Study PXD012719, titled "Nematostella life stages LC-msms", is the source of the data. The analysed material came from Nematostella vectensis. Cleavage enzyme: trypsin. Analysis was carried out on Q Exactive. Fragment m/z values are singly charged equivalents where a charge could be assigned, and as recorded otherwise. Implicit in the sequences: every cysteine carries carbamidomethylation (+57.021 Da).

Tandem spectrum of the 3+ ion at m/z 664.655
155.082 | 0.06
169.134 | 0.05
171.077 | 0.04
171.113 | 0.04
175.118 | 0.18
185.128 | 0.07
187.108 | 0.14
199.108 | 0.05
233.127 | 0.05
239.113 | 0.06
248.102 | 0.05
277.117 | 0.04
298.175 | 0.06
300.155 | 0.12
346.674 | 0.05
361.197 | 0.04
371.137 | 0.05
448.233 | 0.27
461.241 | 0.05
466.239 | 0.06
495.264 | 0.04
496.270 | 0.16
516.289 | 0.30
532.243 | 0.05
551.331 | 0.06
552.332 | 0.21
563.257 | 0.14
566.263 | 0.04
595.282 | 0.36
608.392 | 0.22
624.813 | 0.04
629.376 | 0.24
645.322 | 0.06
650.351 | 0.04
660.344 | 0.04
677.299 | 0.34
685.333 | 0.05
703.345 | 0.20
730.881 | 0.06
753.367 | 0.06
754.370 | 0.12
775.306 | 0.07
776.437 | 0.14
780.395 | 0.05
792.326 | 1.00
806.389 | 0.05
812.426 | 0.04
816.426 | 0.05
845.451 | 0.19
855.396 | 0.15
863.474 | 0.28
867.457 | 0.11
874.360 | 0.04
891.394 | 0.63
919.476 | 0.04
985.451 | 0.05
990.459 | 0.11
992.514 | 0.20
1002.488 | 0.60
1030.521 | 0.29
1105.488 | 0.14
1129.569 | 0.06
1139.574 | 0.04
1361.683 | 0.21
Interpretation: [Carbamyl]-KTGELMLADVVDNDSWR
Probability correct: 0.85
Modifications: carbamylation on the N-terminus | Elemental formula: C84H134N24O30S | Explained intensity: 45% | Cleavages seen: 11 of 16 | Observed mass: 1990.943 Da | Residues the ladder does not order: K1-M6
Fragment ions: [(792.326, "y6"), (891.394, "y7"), (1002.488, "b9"), (677.299, "y5"), (448.233, "y3"), (703.345, "b6"), (175.118, "y1"), (1105.488, "y9"), (563.257, "y4"), (300.155, "int GEL"), (990.459, "y8"), (775.306, "y6-17"), (185.128, "int LA"), (816.426, "b7"), (685.333, "b6-18"), (361.197, "y2"), (874.360, "y7-17")]